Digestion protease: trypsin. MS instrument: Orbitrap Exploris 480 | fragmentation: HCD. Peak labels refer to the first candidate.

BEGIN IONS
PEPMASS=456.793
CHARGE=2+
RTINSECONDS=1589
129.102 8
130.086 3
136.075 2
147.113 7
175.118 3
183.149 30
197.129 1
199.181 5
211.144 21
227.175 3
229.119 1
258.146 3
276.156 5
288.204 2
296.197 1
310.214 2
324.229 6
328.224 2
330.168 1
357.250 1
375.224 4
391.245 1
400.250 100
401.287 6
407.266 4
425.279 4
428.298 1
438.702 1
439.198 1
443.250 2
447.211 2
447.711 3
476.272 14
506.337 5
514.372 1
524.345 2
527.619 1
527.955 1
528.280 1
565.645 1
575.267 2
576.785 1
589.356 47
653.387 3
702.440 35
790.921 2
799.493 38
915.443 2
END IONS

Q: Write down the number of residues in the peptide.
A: It has 8 residues.

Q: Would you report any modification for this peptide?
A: No modification to report.

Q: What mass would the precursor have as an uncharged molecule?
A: The neutral mass is 911.571 Da, from (m/z − 1.00728) × 2.

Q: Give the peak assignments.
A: [(147.113, "y1"), (276.156, "y2"), (375.224, "y3"), (476.272, "y4"), (589.356, "y5"), (702.440, "y6"), (799.493, "y7"), (400.250, "y7^2+"), (211.144, "b2"), (324.229, "b3"), (129.102, "y1-18"), (130.086, "y1-17"), (258.146, "y2-18"), (391.245, "y7-18^2+"), (183.149, "a2"), (199.181, "internal-II-28"), (227.175, "internal-II"), (229.119, "internal-VE"), (310.214, "internal-IIT-18"), (328.224, "internal-IIT"), (330.168, "internal-TVE"), (425.279, "internal-PIIT"), (443.250, "internal-ITVE"), (524.345, "internal-PIITV"), (653.387, "internal-PIITVE")]

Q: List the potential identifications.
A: IPIITVEK
Confidence: very strong, 99%

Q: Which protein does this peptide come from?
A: Glutamine synthetase (Celly_2396, F0RH09, Cellulophaga lytica), residues 296 to 303.

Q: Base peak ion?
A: The annotation at m/z 400.250 is y7^2+, which stands for the last 7 residues (PIITVEK), charge 2+.

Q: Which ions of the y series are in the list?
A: y1, y2, y3, y4, y5, y6 and y7.

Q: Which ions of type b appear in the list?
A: b2 and b3.